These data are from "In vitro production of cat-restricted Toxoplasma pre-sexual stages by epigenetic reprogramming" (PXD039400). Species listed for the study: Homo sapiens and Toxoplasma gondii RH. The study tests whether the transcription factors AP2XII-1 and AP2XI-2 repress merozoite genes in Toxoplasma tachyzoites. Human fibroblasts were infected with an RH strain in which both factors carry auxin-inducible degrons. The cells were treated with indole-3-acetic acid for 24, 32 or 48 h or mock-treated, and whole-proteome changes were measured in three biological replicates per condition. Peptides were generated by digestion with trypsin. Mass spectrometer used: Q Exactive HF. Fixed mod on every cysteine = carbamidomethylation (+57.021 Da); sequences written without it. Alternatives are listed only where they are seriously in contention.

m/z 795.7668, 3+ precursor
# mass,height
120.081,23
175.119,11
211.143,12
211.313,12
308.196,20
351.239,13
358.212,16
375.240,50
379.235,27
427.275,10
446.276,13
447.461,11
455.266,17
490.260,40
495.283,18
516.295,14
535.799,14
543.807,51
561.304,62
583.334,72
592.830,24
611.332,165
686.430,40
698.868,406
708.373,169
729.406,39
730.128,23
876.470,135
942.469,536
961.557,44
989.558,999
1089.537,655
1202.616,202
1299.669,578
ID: FLNVHPPALPPLFFSFADSLR (0.99)
Chemical formula: C117H169N27O27
Backbone bonds with an ion: 12 of 20
Taxon: Toxoplasma gondii
Measured neutral mass: 2384.279 Da
Annotated peaks:
- 120.081: F immonium
- 175.119: y1
- 211.143: int. LP
- 308.196: int. LPP
- 358.212: y3-NH3
- 375.240: y3
- 379.235: int. PPAL
- 455.266: int. PPLF
- 490.260: y4
- 495.283: b9++
- 543.807: b10++
- 561.304: y5
- 583.334: b11-H2O++
- 611.332: b5
- 698.868: y12++
- 708.373: b6
- 876.470: b8
- 942.469: y8
- 961.557: a9
- 989.558: b9
- 1089.537: y9
- 1202.616: y10
- 1299.669: y11